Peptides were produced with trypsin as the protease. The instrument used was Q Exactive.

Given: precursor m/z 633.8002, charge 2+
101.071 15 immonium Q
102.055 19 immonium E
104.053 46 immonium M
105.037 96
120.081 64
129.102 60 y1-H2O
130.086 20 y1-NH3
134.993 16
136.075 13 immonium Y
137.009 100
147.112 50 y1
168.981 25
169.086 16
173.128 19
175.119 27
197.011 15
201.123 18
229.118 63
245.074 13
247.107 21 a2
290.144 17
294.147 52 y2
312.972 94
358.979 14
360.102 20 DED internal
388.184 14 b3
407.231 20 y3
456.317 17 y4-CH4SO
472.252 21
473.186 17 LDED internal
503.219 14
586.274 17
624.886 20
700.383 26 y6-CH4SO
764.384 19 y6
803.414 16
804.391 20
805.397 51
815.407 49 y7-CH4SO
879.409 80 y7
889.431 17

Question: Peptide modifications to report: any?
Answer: Yes. Present: cyclisation to pyroglutamate on the N-terminus and oxidation on M9.

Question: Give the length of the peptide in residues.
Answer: The peptide has 10 residues.

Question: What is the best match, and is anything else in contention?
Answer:
  [-17.0265]-QYLDEDLLM[+15.9949]K: 0.99